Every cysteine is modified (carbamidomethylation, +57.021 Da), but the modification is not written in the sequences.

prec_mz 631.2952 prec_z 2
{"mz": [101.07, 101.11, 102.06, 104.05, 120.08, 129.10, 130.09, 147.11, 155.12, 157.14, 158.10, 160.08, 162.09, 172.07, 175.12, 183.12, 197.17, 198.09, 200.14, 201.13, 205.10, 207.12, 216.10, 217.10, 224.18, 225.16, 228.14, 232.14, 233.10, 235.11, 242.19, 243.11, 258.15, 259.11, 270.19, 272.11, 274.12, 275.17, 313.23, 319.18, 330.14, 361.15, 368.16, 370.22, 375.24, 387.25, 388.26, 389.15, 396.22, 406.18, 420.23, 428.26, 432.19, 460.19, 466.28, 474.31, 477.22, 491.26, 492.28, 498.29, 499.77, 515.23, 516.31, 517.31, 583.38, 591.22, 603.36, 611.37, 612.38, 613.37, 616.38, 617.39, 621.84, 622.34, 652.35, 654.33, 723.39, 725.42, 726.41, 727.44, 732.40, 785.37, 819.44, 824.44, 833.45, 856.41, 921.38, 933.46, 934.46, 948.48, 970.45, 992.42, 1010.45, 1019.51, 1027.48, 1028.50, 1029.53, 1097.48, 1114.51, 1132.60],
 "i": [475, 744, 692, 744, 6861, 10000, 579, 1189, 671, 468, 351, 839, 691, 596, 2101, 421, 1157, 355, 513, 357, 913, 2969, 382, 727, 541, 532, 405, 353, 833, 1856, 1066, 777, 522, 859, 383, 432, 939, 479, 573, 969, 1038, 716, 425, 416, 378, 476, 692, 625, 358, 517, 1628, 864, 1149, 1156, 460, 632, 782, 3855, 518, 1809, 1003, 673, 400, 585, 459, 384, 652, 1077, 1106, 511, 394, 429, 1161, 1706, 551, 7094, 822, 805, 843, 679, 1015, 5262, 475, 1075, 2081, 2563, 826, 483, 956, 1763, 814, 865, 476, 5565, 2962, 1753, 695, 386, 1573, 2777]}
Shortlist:
* FSGNAMYATSGR: confident, 99%
PTMs: none
Backbone bonds with an ion: 11 of 11
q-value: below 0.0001
Measured neutral mass: 1260.576 Da
Order taken from the database: none
Assignments: {"imm. M": 104.05, "imm. F": 120.08, "y1-NH3": 158.10, "y1": 175.12, "a2": 207.12, "b2-H2O": 217.10, "y2": 232.14, "b2": 235.11, "internal GNA": 243.11, "internal SGN": 259.11, "b3-H2O": 274.12, "y3": 319.18, "internal SGNA": 330.14, "b4-NH3": 389.15, "b4": 406.18, "y4": 420.23, "b5-NH3": 460.19, "b5": 477.22, "y5": 491.26, "y6": 654.33, "y7": 785.37, "y8": 856.41, "y9": 970.45, "y10-NH3": 1010.45, "y10": 1027.48, "y11-NH3": 1097.48, "y11": 1114.51}
Probable co-eluting peptide: KLADTEEVSLR (2+, m/z 630.85): b2 242.19, b3 313.23, y3 375.24, b4 428.26, y4 474.31, y5 603.36, y6 732.40, y7 833.45, y8 948.48, y9 1019.51, y10 1132.60

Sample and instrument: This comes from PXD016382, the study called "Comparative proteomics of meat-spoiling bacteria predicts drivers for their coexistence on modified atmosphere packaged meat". For digestion, trypsin was used. Fragmentation: HCD; instrument: Q Exactive HF-X.